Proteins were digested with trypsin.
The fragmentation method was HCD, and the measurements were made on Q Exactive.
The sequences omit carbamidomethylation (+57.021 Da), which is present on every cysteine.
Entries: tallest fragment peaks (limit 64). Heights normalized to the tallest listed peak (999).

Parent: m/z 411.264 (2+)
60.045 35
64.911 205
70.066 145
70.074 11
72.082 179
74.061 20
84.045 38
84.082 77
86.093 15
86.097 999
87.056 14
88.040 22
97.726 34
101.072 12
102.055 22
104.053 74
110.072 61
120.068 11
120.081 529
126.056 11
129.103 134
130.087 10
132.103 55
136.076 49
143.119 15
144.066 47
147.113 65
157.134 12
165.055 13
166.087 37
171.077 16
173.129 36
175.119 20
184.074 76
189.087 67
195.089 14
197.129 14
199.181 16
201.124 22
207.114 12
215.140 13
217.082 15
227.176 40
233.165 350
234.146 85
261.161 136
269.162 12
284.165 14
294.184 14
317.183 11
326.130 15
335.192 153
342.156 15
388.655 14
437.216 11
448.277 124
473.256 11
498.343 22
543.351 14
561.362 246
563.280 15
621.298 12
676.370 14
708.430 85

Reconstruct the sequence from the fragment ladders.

For the precursor at m/z 411.264 in charge state 2+, the neutral mass is 820.513 Da.

From a start of water plus a proton (19.018), the y ions read from the C-terminal end:
y1 147.113: +128.095 = K
y2 234.146: +87.033 = S
y3 335.192: +101.046 = T
y4 448.277: +113.085 = L/I
y5 561.362: +113.085 = L/I
y6 708.430: +147.068 = F
Step from the last y ion to MH+: 113.09 = L/I

Record: peptide LFILTSK, matched; mass 820.506 Da, calculated. Note that the steps do not separate L from I.

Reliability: 99%
Peak annotations:
m/z 60.045: immonium S
m/z 74.061: immonium T
m/z 84.082: immonium K-NH3
m/z 86.097: immonium L/I
m/z 120.081: immonium F
m/z 129.103: y1-H2O
m/z 130.087: y1-NH3
m/z 147.113: y1
m/z 171.077: internal-TS-H2O
m/z 189.087: internal-TS
m/z 197.129: internal-LT-H2O
m/z 199.181: internal-IL-CO
m/z 215.140: internal-LT
m/z 227.176: internal-IL
m/z 233.165: a2
m/z 234.146: y2
m/z 261.161: b2
m/z 317.183: y3-H2O
m/z 335.192: y3
m/z 448.277: y4
m/z 543.351: y5-H2O
m/z 561.362: y5
m/z 708.430: y6